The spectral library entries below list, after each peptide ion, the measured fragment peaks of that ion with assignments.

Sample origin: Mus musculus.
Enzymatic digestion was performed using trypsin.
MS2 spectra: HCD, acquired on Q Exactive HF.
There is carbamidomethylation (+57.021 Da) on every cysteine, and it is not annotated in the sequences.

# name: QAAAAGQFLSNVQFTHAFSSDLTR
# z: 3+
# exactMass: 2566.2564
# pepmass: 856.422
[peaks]
325.148; 100% [b4-NH3]
271.139; 78% [b3]
200.102; 74% [b2]
896.441; 73% [y8]
254.112; 68% [b3-NH3]
1033.501; 66% [y9]
825.406; 63% [y7]
1409.670; 58% [y12]
1281.614; 56% [y11]
1134.549; 55% [y10]
172.107; 52% [a2]
297.154; 50%
155.081; 49%
389.250; 49% [y3]
182.091; 37% [b2-H2O]
324.165; 37% [b4-H2O]
342.175; 36% [b4]
396.186; 35% [b5-NH3]
186.086; 34% [int(GQ)]
678.339; 34% [y6]
1709.818; 32% [y15]
253.128; 31% [b3-H2O]
175.118; 29% [y1]
985.481; 26% [y17++]
333.155; 25% [int(GQF)]
257.123; 24% [int(AGQ)]
911.948; 24% [y16++]
214.117; 23% [int(NV)]
154.097; 22%
120.080; 21% [imm(F)]
143.081; 20% [int(AA)]
183.076; 20% [b2-NH3]
1078.023; 20% [y19++]
1508.743; 19% [y13]
1622.779; 18% [y14]
159.091; 17%
226.118; 17%
517.259; 16% [y9++]
580.278; 16% [b7-H2O]
202.081; 15% [int(SN)]
591.308; 14% [y5]
1113.558; 14%
453.204; 13% [b6-NH3]
727.346; 13% [b8-H2O]
728.336; 13% [b8-NH3]
1392.659; 13% [y12-NH3]
328.159; 13% [int(AAGQ)]
1041.504; 13% [b11-H2O]
850.418; 13% [parent-H2O+++]
395.203; 12% [b5-H2O]
233.164; 11% [int(FL-CO)]
129.066; 11% [int(AG)]
301.149; 11% [int(SNV)]
746.373; 11%
641.313; 10% [y11++]
696.833; 10% [y12-NH3++]
729.348; 10%
705.341; 10% [y12++]
581.271; 10% [b7-NH3]
696.331; 9% [y12-H2O++]
368.190; 9%
1184.585; 9% [y22++]
261.159; 9% [int(FL)]
1822.897; 9% [y16]
Probability: 99%

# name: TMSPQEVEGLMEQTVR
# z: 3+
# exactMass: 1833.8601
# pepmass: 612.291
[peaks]
763.375; 100% [y6]
632.335; 87% [y5]
357.067; 77%
933.482; 57% [y8]
173.128; 53%
503.294; 51% [y4]
129.102; 50%
157.097; 50%
355.070; 49%
175.118; 48% [y1]
147.112; 48%
355.159; 48% [int(PQE)]
226.118; 45%
205.100; 44% [a2]
1062.522; 38% [y9]
120.081; 37%
136.075; 37%
157.133; 33%
201.123; 33%
233.095; 31% [b2]
130.086; 31%
375.234; 26% [y3]
258.144; 26%
143.118; 25%
239.094; 24%
170.092; 22%
373.206; 22%
442.191; 21% [int(SPQE)]
674.279; 21% [b6]
229.117; 19%
300.154; 18% [int(EGL)]
243.133; 17%
185.128; 17%
299.060; 16%
215.138; 16%
261.090; 16%
454.227; 16% [int(PQEV)]
301.059; 15%
614.323; 14% [y5-H2O]
218.094; 14%
276.155; 13%
187.071; 13%
185.091; 13%
183.112; 13%
320.126; 12% [b3]
240.135; 12%
169.133; 12%
420.995; 10%
656.268; 8% [b6-H2O]
285.009; 8%
482.221; 8%
545.234; 8% [b5]
227.101; 7%
304.970; 7%
313.150; 7% [int(SPQ)]
187.144; 7%
258.109; 7%
583.271; 7% [int(PQEVE)]
129.066; 6%
241.090; 6%
615.307; 6% [y5-NH3]
217.136; 6%
159.076; 6%
959.410; 6% [b9]
Probability: 99%

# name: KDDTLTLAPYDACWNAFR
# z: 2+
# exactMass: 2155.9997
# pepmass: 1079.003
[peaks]
1299.552; 100% [y10]
1370.590; 41% [y11]
1584.731; 29% [y13]
924.414; 23% [y7]
129.102; 23%
1483.684; 19% [y12]
858.449; 15% [b8]
175.119; 13% [y1]
429.197; 12%
1585.708; 10%
787.416; 10% [b7]
359.155; 10% [b3]
452.250; 9%
545.288; 9% [a5]
573.285; 8% [b5]
840.453; 8% [b8-H2O]
120.081; 5% [imm(F)]
555.269; 5% [b5-H2O]
304.972; 5%
234.144; 5%
244.129; 5% [b2]
305.182; 5%
656.320; 5% [b6-H2O]
1299.213; 5%
769.407; 4% [b7-H2O]
229.118; 4%
1503.771; 4%
674.335; 4% [b6]
147.112; 4%
542.282; 4%
759.411; 4%
1092.569; 4%
316.115; 4%
1022.493; 4%
497.260; 3%
332.108; 3% [int(DDT)]
312.151; 3%
427.183; 3%
130.085; 3%
138.054; 3%
226.118; 3% [b2-H2O]
1593.807; 3%
358.158; 3%
1616.865; 3%
136.076; 3% [imm(Y)]
1202.524; 3%
953.475; 3%
200.140; 3%
197.163; 3%
537.319; 3%
442.189; 3% [b4-H2O]
351.105; 3%
965.501; 2%
201.087; 2%
242.149; 2%
186.077; 2%
149.410; 2%
243.398; 2%
268.356; 2%
168.065; 2%
143.004; 2%
126.707; 2%
427.368; 2%
Probability: 99%